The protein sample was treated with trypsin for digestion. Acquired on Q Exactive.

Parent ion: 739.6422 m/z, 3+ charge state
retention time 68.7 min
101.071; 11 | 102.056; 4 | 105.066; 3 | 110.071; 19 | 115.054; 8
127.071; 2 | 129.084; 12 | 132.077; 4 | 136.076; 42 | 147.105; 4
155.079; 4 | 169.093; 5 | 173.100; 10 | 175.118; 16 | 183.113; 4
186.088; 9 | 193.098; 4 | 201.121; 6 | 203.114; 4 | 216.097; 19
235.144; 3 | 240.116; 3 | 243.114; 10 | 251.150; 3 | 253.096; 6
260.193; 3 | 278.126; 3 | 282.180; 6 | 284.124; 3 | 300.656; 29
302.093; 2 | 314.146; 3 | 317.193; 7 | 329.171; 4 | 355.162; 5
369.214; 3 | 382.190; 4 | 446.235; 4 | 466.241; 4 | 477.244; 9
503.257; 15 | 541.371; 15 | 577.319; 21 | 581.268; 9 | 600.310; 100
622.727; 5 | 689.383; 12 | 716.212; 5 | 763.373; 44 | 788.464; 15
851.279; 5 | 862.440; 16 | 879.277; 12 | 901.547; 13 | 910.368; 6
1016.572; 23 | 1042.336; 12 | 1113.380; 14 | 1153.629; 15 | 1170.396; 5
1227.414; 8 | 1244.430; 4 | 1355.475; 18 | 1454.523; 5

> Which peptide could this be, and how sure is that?
GDEQC[+45.9877]HYYAGGQVYPGEAAR
Est. probability: 99%
Other candidates: none

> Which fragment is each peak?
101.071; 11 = immonium Q | 102.056; 4 = immonium E | 105.066; 3 = unassigned | 110.071; 19 = immonium H | 115.054; 8 = unassigned
127.071; 2 = unassigned | 129.084; 12 = unassigned | 132.077; 4 = unassigned | 136.076; 42 = immonium Y | 147.105; 4 = unassigned
155.079; 4 = unassigned | 169.093; 5 = unassigned | 173.100; 10 = unassigned | 175.118; 16 = y1 | 183.113; 4 = unassigned
186.088; 9 = internal GQ | 193.098; 4 = unassigned | 201.121; 6 = unassigned | 203.114; 4 = unassigned | 216.097; 19 = unassigned
235.144; 3 = unassigned | 240.116; 3 = unassigned | 243.114; 10 = unassigned | 251.150; 3 = unassigned | 253.096; 6 = unassigned
260.193; 3 = unassigned | 278.126; 3 = unassigned | 282.180; 6 = unassigned | 284.124; 3 = internal PGE | 300.656; 29 = y6^2+
302.093; 2 = unassigned | 314.146; 3 = internal AGGQ | 317.193; 7 = y3 | 329.171; 4 = unassigned | 355.162; 5 = internal PGEA
369.214; 3 = unassigned | 382.190; 4 = y7^2+ | 446.235; 4 = y4 | 466.241; 4 = unassigned | 477.244; 9 = unassigned
503.257; 15 = y5 | 541.371; 15 = unassigned | 577.319; 21 = unassigned | 581.268; 9 = unassigned | 600.310; 100 = y6
622.727; 5 = unassigned | 689.383; 12 = unassigned | 716.212; 5 = b6 | 763.373; 44 = y7 | 788.464; 15 = unassigned
851.279; 5 = a7 | 862.440; 16 = y8 | 879.277; 12 = b7 | 901.547; 13 = unassigned | 910.368; 6 = unassigned
1016.572; 23 = unassigned | 1042.336; 12 = b8 | 1113.380; 14 = b9 | 1153.629; 15 = unassigned | 1170.396; 5 = b10
1227.414; 8 = b11 | 1244.430; 4 = unassigned | 1355.475; 18 = b12 | 1454.523; 5 = unassigned

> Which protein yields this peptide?
thioredoxin-dependent peroxiredoxin (PRDX4, A0A1D5PLH7), residues 41 to 60.